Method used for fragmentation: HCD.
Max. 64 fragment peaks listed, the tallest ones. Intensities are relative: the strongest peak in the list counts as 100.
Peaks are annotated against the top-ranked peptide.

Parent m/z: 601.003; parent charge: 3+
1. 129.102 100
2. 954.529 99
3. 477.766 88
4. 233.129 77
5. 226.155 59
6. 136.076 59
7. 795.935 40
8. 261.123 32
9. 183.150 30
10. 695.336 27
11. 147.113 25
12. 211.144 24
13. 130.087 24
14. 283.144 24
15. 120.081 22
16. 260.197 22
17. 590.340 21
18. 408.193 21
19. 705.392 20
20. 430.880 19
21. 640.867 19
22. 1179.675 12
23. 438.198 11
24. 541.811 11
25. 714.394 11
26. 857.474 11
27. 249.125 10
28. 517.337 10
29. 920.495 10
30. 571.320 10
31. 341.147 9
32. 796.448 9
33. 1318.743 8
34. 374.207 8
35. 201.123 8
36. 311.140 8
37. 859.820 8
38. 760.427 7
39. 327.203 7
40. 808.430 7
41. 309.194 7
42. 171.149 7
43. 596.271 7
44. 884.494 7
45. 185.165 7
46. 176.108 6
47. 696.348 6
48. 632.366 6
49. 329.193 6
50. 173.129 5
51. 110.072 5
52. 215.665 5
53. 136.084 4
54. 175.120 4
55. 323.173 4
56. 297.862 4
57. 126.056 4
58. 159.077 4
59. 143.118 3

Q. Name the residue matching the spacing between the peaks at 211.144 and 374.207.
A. With a residue mass of 163.063, tyrosine (Y) matches the gap of 163.063.

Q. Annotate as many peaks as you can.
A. 129.102 -> y1-H2O | 954.529 -> y9 | 477.766 -> y9^2 | 233.129 -> internal PY-CO | 226.155 -> internal PK | 136.076 -> immonium Y | 795.935 -> y14^2 | 261.123 -> internal PY | 183.150 -> a2 | 147.113 -> y1 | 211.144 -> b2 | 130.087 -> y1-NH3 | 283.144 -> internal YF-CO | 120.081 -> immonium F | 260.197 -> y2 | 590.340 -> y11^2 | 408.193 -> internal PYF | 705.392 -> y13-H2O^2 | 640.867 -> y12^2 | 1179.675 -> y11 | 438.198 -> internal PPQD | 541.811 -> y10^2 | 714.394 -> y13^2 | 857.474 -> y8 | 249.125 -> internal FT | 517.337 -> y5 | 341.147 -> internal PQD | 374.207 -> b3 | 311.140 -> internal YF | 760.427 -> y7 | 327.203 -> internal TPK | 309.194 -> internal TPK-H2O | 596.271 -> internal PPQDSA | 632.366 -> y6 | 323.173 -> internal PPQ | 159.077 -> internal SA

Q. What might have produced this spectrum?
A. LPYFTPKPPQDSAVIK [99%]

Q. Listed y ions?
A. y1, y2, y5, y6, y7, y8, y9, y10, y11, y12, y13 and y14.

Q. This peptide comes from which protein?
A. Pleckstrin homology domain-containing family A member 1 (PLEKHA1, Q9HB21), residues 179 to 194.

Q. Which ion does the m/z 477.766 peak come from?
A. The peak at m/z 477.766 comes from y9^2, that is, the last 9 residues (PPQDSAVIK), charge 2+.